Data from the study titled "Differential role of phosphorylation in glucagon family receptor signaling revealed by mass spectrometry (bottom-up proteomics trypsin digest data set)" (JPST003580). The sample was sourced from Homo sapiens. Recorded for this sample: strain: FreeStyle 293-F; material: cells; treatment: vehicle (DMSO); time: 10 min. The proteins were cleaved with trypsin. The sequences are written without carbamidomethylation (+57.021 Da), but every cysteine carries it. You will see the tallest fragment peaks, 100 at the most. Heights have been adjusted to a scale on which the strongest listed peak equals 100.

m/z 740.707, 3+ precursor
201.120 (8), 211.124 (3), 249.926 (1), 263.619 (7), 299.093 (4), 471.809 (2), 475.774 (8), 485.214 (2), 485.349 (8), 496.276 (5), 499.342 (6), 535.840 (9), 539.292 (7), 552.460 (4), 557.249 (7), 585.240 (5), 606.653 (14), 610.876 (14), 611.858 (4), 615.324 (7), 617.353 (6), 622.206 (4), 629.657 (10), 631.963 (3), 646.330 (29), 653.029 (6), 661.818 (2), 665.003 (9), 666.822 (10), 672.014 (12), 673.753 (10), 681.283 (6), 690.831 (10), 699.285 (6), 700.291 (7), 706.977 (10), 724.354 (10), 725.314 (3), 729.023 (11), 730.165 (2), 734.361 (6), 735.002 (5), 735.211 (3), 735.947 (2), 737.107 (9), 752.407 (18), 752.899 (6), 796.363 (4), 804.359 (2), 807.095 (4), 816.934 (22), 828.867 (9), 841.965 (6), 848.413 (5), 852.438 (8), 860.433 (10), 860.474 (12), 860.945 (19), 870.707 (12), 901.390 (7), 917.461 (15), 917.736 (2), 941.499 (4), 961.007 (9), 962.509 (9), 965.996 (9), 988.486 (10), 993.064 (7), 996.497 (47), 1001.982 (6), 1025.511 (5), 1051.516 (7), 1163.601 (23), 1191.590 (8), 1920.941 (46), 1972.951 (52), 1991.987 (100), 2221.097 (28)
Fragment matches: a2 201.120; y5 617.353; y11^2 646.330; b7-18 699.285; b7-17 700.291; y13^2 752.407; y14^2 816.934; y15^2 860.433; y16^2 917.461; y18^2 996.497; y10 1163.601; y17 1920.941; y18 1991.987
Leading candidate: EVASNSELVQSSRSEVTELR
Confidence: 90%
Not ruled out: none
Formula: C90H154N28O37 | Cleavages seen: 9 of 19 | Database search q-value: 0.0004 | Order not shown by the fragments: E1-V2, L8-V9, S11-E15, V16-R20